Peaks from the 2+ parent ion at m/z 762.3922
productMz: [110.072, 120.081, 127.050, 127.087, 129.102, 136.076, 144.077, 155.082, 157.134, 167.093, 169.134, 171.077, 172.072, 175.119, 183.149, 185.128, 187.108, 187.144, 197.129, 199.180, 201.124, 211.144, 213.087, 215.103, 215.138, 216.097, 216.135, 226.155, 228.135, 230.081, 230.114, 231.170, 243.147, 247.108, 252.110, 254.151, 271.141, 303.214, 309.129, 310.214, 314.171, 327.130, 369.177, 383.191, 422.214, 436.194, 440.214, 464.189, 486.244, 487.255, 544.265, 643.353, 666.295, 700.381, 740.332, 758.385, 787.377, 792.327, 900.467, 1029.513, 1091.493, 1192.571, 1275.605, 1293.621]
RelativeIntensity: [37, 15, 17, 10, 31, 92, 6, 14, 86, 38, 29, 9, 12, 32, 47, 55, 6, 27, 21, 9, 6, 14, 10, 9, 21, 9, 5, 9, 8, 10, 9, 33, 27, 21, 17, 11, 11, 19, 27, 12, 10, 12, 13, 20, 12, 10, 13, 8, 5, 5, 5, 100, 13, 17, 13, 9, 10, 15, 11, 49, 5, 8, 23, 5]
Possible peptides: {"ALEETKDLEYTIV": 0.99}
Mods: none | Molecular formula: C68H110N14O25 | Monoisotopic mass: 1522.7767 Da | Precursor error: -4.5 ppm | Intensity explained: 30% | Backbone bonds with an ion: 8 of 12 | Taxon: Verticillium dahliae | Precursor neutral mass: 1522.770 Da | Cleavage: one end was not made by the enzyme | Residues whose order the peaks leave open: A1-L2, E4-T5, K6-D7, I12-V13
Peak identities:
136.08  imm(Y)
157.13  a2
185.13  b2
231.17  y2
314.17  b3
544.27  b5
787.38  b7
900.47  b8
1029.51  b9
1192.57  b10
1275.61  b11-H2O
1293.62  b11

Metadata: The biological material was derived from Verticillium dahliae JR2. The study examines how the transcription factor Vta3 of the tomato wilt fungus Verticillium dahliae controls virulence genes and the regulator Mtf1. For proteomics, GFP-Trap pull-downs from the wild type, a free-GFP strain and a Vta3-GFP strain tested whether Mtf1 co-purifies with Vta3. Recorded for this sample: strain: JR2; material: mycelium; medium: potato dextrose medium; time: 5 days growth; extract: GFP-Trap pull-down eluate. Proteolysis was carried out with trypsin. The data come from Q Exactive HF. Fragment m/z values are singly charged equivalents where a charge could be assigned, and as recorded otherwise.